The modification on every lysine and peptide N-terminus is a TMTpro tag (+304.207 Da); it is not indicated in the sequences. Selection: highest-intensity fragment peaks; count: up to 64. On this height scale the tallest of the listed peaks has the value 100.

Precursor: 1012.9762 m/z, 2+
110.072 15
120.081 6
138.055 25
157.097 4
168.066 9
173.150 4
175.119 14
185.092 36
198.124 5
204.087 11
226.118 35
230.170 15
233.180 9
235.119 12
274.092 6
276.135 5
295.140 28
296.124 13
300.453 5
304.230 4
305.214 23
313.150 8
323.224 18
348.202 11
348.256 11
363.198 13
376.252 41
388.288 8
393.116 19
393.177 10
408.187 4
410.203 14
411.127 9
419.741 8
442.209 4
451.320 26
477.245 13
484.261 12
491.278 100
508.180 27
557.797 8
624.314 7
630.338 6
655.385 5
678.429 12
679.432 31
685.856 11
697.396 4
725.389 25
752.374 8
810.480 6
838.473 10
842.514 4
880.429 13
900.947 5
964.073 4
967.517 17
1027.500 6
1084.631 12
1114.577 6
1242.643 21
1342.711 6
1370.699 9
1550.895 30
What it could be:
1. ADPHLEFQQFPQS[+79.9663]P (confident)
Modified residues: phosphorylation on S13
Formula: C83[13C]7H131N20[15N]2O29P
Cleavages seen: 10 of 13
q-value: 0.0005
Protein match: Proton-coupled folate transporter (SLC46A1, Q96NT5)
Position in protein: 446-459
Taxon: Homo sapiens
Observed mass: 2023.938 Da
Marked peaks:
110.07 → H immonium
120.08 → F immonium
185.09 → y2-H3PO4
198.12 → int. PQ-CO
226.12 → int. PQ
235.12 → int. PH
276.14 → int. FQ
305.21 → tag ion
313.15 → y3-H3PO4
348.20 → int. PHL
348.26 → a1
376.25 → b1
393.12 → y3-H2O
410.20 → y4-H3PO4
411.13 → y3
477.25 → int. PHLE
491.28 → b2
508.18 → y4
557.80 → b7^2+
624.31 → int. PHLEF
685.86 → b9^2+
697.40 → a4
725.39 → b4
752.37 → int. PHLEFQ
810.48 → a5
838.47 → b5
967.52 → b6
1114.58 → b7
1242.64 → b8
1342.71 → a9
1370.70 → b9

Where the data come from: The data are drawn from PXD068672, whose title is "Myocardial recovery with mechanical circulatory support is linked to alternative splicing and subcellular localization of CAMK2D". The material is from Homo sapiens. Sample details: material: left ventricular myocardium. Proteins were cut into peptides with trypsin. MS instrument: Q Exactive HF-X. Fragment peaks have been charge-reduced to 1+ wherever their charge could be determined.